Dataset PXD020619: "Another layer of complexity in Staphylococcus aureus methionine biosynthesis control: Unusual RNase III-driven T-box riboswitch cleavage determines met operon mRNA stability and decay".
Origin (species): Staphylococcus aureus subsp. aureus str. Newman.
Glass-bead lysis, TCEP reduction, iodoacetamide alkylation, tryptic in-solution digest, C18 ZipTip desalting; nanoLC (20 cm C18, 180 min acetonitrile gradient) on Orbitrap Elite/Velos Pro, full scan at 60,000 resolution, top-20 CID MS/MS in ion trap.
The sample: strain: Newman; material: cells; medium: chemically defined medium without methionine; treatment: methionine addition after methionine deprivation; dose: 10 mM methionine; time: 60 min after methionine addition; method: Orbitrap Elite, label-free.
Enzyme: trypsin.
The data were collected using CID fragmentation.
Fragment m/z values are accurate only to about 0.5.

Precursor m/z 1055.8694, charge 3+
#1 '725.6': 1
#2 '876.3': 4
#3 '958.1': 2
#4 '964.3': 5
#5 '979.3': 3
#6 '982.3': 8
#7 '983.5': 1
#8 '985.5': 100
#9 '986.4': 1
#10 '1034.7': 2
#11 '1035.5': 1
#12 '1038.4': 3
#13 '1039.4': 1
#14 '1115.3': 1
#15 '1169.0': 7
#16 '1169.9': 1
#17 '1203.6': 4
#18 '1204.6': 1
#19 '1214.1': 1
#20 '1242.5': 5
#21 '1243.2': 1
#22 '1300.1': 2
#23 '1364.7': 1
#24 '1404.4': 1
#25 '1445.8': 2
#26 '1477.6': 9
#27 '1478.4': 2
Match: IVPEEDM(ox)PYLPDGRPIDIM(ox)LNPLGVPSR, 0.90
Mods: oxidation on M7 and oxidation on M19; Elemental formula: C140H225N35O44S2; Calculated mass: 3164.5886 Da; Precursor error: -0.7 ppm; Intensity explained: 82%; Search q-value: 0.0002; Protein: DNA-directed RNA polymerase subunit beta (rpoB, A6QEJ4); Precursor neutral mass: 3164.586 Da; Residues the ladder does not order: I1-V2, P3-D6, P8-Y9, P11-D12, G13-R28
Peaks accounted for:
- 876.3: y(16)++
- 982.3: y(18)++
- 985.5: y(26)+++
- 1038.4: y(19)++
- 1169.0: y(21)++
- 1203.6: b(10)
- 1204.6: b(10) iso1
- 1242.5: y(22)++
- 1477.6: y(26)++